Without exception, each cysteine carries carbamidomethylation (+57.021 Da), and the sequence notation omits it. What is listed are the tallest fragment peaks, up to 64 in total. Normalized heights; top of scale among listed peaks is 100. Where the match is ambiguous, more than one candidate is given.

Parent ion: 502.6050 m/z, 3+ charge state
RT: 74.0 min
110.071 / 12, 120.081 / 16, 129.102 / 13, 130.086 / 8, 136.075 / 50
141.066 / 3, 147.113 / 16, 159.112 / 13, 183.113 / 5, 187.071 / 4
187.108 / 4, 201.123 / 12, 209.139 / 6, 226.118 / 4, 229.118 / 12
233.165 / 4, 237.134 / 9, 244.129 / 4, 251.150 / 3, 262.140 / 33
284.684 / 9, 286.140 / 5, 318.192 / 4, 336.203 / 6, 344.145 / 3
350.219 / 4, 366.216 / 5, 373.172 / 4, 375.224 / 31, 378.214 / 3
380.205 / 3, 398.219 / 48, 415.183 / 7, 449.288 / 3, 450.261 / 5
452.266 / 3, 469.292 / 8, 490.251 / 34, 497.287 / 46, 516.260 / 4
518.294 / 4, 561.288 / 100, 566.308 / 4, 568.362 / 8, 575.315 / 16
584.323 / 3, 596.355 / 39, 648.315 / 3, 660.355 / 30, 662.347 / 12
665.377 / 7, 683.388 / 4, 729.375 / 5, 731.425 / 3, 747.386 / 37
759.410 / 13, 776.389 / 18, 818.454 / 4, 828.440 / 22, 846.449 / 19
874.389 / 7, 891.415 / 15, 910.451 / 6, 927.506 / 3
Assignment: FLHVVYSVADLDK
Conf.: 0.99
Also possible: -
Modifications: none
Precursor mass error: +0.4 ppm
Share of listed intensity explained: 82%
Bond coverage: 10 of 12
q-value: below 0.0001
Taxon: Pisum sativum
Stretches of unproven order: F1-H3
Peak labels: Imm-H (110.071) | Imm-F (120.081) | y1-H2O+ (129.102) | y1-NH3+ (130.086) | Imm-Y (136.075) | y1+ (147.113) | int SV-CO (159.112) | int AD (187.071) | int SV (187.108) | int DL-CO (201.123) | int HV-CO (209.139) | int DL (229.118) | a2+ (233.165) | int HV (237.134) | y2-H2O+ (244.129) | int LH (251.150) | y2+ (262.140) | int VAD (286.140) | int HVV (336.203) | int DLD (344.145) | int LHV (350.219) | int SVAD (373.172) | y3+ (375.224) | b3-H2O+ (380.205) | b3+ (398.219) | int ADLD (415.183) | int LHVV (449.288) | a4+ (469.292) | y4+ (490.251) | b4+ (497.287) | y5+ (561.288) | a5+ (568.362) | b5+ (596.355) | y6+ (660.355) | y7-H2O+ (729.375) | y7+ (747.386) | a7+ (818.454) | b7-H2O+ (828.440) | b7+ (846.449) | y8+ (910.451) | b8-H2O+ (927.506)

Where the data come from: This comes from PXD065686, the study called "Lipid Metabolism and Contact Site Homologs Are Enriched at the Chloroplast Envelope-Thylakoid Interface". Sample origin: Lathyrus oleraceus. Recorded for this sample: material: chloroplast membrane fraction; extract: sucrose gradient membrane fraction, in-gel tryptic digest. Protease: trypsin. Spectra were acquired on Orbitrap Eclipse.